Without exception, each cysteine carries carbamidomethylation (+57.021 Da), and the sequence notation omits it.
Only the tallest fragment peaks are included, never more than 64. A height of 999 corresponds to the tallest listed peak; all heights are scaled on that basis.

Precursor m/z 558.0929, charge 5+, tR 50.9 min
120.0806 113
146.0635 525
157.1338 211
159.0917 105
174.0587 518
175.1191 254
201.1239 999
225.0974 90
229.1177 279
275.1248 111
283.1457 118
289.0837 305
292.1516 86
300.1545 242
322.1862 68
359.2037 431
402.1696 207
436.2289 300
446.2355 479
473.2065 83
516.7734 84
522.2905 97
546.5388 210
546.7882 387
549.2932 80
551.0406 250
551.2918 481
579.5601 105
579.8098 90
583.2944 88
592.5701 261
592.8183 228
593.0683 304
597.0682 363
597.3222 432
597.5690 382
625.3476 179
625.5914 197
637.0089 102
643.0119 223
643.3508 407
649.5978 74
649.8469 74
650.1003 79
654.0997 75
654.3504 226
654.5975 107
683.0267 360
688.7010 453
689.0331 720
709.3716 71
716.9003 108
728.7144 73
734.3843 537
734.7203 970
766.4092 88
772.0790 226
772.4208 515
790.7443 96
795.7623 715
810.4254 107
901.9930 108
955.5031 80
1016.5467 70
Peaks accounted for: 175.1191 y1+ +R, 359.2037 y3+ +PS, 446.2355 y4+ +S, 583.2944 y5+ +H, 292.1516 y5++, 643.0119 y15+++, 688.7010 y16+++ +H, 734.3843 y17+++ +H, 772.0790 y18+++ +I, 795.7623 y19+++ +A, 174.0587 b1+ +[Acetyl]-M, 289.0837 b2+ +D, 402.1696 b3+ +I, 473.2065 b4+ +A, 283.1457 y5-H2O++, 955.5031 y15-NH3++, 146.0635 a1+, 300.1545 internal DIA, 322.1862 internal AIH, 120.0806 Imm-F, 159.0917 Imm-W, 643.3508 y15+++ isotope, 689.0331 y16+++ isotope, 734.7203 y17+++ isotope
Best match: [Acetyl]-MDIAIHHPWIRRPFFPFHSPSR 0.99
Elemental formula: C132H188N38O28S | Bonds covered: 11 of 21 | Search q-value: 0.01 | Source protein: Alpha-crystallin B chain (CRYAB, P02510) | Organism: Bos taurus | Neutral mass: 2785.428 Da | Residues the ladder does not order: P8-F17, P20-S21

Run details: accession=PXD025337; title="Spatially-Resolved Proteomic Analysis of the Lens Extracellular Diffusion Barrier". Source organism: Bos taurus. Conditions of this sample: material: lens cortex (laser capture microdissected). The proteins underwent trypsin digestion. Mass spectrometer: Q Exactive Plus. Fragmentation method: HCD.